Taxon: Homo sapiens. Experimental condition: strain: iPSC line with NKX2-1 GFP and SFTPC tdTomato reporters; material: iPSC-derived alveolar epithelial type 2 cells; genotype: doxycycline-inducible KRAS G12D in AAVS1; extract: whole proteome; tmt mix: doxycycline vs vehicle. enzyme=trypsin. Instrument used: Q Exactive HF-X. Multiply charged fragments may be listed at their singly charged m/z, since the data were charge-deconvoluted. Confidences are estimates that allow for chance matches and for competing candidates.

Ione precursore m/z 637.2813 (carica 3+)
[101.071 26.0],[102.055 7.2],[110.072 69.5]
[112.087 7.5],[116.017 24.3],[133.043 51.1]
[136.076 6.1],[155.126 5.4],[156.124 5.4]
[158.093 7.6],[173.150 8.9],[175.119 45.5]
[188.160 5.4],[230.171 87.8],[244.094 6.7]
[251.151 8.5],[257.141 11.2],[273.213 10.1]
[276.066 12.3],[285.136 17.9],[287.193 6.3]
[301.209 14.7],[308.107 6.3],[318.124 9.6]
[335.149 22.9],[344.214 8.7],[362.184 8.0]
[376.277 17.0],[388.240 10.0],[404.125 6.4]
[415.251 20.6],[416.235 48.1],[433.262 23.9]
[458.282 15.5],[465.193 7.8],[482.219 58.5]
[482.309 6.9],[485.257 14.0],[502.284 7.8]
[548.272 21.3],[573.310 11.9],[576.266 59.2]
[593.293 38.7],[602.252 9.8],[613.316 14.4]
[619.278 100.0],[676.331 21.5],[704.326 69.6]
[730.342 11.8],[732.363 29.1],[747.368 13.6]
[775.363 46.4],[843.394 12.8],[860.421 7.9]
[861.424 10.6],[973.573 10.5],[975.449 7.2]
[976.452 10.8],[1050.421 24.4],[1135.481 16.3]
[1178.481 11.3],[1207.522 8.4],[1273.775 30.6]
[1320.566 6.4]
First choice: [+229.1629]-GEC[+57.0215]QAC[+57.0215]DQLHFC[+57.0215]R
Chance of being right: 99%
Lower-ranked matches: none
Calculated mass: 1908.8232 Da; Error: -0.6 ppm; Intensity explained: 73%; Bond coverage: 12 of 12; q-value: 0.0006; Source protein: Zinc finger CCCH-type antiviral protein 1-like (ZC3HAV1L, Q96H79); Species: Homo sapiens; Observed mass: 1908.822 Da; Residues whose order the peaks leave open: none
Peak assignments: 175.119 (y1) | 335.149 (y2) | 482.219 (y3) | 619.278 (y4) | 732.363 (y5) | 860.421 (y6) | 975.449 (y7) | 1135.481 (y8) | 287.193 (b1) | 416.235 (b2) | 576.266 (b3) | 704.326 (b4) | 775.363 (b5) | 1050.421 (b7) | 1178.481 (b8) | 158.093 (y1-NH3) | 318.124 (y2-NH3) | 465.193 (y3-NH3) | 602.252 (y4-NH3) | 843.394 (y6-NH3) | 388.240 (a2) | 548.272 (a3) | 676.331 (a4) | 747.368 (a5) | 244.094 (int(DQ)) | 251.151 (int(LH)) | 257.141 (int(HF-CO)) | 276.066 (int(C[+57.0215]D)) | 285.136 (int(HF)) | 308.107 (int(FC[+57.0215])) | 404.125 (int(C[+57.0215]DQ)) | 101.071 (imm(Q)) | 102.055 (imm(E)) | 110.072 (imm(H)) | 112.087 (imm(R-NH3)) | 133.043 (imm(C(cam))) | 230.171 (tag ion)